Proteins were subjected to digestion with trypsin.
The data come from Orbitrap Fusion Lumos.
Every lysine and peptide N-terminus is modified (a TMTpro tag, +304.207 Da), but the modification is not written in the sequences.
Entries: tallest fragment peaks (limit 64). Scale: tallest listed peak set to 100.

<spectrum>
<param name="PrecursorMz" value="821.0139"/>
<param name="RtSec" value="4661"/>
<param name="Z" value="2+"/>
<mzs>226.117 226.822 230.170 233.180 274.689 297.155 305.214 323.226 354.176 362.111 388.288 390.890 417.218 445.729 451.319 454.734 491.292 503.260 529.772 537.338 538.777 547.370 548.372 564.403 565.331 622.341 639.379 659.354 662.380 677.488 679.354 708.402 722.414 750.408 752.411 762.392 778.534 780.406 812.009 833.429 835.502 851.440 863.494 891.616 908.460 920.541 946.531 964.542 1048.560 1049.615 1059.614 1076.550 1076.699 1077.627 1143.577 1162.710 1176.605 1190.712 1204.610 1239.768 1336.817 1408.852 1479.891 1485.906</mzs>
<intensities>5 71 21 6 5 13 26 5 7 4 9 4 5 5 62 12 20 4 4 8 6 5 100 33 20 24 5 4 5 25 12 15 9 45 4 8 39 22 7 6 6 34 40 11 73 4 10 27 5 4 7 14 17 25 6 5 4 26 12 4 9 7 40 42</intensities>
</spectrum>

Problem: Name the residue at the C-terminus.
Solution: Lysine (K)

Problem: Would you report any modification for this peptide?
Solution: No, there is none to report.

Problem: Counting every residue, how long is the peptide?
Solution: Residues: 9.

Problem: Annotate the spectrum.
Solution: y1 451.319 | y2 564.403 | y3 677.488 | y4 778.534 | y5 891.616 | y7 1076.699 | y8 1239.768 | b2 565.331 | b4 750.408 | b5 863.494 | b6 964.542 | b7 1077.627 | b8 1190.712 | b6-H2O 946.531 | b7-H2O 1059.614 | a2 537.338 | a4 722.414 | a5 835.502 | a8 1162.710 | precursor-H2O^2 812.009 | tag ion 305.214

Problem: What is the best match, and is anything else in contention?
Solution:
1. PYGQITLLK, probability 0.99

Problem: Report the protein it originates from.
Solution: Hydroxymethylbilane synthase (hemC, Q6MHU0), residues 278 to 286.

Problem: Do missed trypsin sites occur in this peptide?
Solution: No missed sites.

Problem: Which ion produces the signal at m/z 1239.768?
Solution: Peak at m/z 1239.768, assigned y8: the last 8 residues (YGQITLLK), charge 1+.

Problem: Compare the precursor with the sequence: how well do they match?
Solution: Expected m/z 821.0152; deviation -1.6 ppm.